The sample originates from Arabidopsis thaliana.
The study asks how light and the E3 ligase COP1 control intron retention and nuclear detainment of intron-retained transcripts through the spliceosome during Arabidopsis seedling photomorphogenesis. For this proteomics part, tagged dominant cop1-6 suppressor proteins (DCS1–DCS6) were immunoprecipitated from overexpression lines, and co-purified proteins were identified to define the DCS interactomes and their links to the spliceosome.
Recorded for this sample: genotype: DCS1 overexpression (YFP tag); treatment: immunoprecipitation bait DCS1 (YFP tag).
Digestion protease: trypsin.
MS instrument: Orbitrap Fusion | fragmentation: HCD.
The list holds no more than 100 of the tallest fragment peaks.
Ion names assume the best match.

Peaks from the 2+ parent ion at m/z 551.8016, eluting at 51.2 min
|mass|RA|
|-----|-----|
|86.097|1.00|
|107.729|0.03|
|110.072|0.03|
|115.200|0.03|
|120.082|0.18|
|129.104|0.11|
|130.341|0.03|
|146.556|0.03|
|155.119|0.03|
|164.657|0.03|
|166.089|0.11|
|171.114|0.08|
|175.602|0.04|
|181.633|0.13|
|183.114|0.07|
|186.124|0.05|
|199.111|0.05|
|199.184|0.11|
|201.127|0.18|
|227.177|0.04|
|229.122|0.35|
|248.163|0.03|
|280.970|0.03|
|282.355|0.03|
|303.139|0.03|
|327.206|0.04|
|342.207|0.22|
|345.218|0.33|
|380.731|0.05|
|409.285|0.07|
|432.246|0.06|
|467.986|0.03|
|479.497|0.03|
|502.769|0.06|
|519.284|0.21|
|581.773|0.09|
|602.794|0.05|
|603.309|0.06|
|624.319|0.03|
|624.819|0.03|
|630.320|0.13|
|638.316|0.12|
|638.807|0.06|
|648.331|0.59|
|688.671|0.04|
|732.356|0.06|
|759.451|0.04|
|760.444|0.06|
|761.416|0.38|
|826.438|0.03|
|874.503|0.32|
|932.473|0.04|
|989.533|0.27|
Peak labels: y2 +TK (248.163), y3 +P (345.218), y5 +SS (519.284), y6 +E (648.331), y7 +I (761.416), y8 +L (874.503), y9 +D (989.533), b2 +ID (229.122), b3 +L (342.207), y1-H2O (129.104), y3-H2O (327.206), y6-H2O (630.320), a2 (201.127), internal-PT-CO (171.114), internal-PT (199.111), internal-LI-CO (199.184), internal-LI (227.177), imm. L/I (86.097)
Likeliest peptide: IDLIESSPTK, probability 99%
Mass error: -2.8 ppm
Share of listed intensity explained: 70%
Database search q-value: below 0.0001
Precursor neutral mass: 1101.589 Da
Order taken from the database: T9-K10